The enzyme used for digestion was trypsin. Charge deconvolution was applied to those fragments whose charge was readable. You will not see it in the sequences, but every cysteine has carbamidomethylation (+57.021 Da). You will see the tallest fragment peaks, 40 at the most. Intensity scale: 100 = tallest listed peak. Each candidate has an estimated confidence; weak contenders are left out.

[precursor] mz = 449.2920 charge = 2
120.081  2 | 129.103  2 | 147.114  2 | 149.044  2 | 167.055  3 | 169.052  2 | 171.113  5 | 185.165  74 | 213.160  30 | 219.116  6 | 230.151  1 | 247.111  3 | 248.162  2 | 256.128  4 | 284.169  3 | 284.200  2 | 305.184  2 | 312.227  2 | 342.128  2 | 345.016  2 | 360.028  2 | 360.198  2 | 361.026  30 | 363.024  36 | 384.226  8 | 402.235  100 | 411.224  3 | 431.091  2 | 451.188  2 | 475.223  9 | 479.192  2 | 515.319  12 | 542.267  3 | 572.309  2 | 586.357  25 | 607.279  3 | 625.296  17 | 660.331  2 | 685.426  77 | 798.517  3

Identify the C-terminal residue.
Lysine (K)

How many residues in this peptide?
A total of 9 residues.

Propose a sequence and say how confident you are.
VIVALPGTK
Est. probability: 0.99
Close rivals: none in contention

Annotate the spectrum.
y1-H2O at 129.103, y1 at 147.114, int. VA at 171.113, a2 at 185.165, b2 at 213.160, y2-H2O at 230.151, y2 at 248.162, int. PGT at 256.128, int. IVA at 284.200, y3 at 305.184, b3 at 312.227, y4-H2O at 384.226, y4 at 402.235, y5 at 515.319, y6 at 586.357, y7 at 685.426, y8 at 798.517

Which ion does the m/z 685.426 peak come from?
The signal at m/z 685.426 is annotated y7: the last 7 residues (VALPGTK), charge 1+.

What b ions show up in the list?
b2 and b3.

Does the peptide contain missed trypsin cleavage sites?
No missed sites.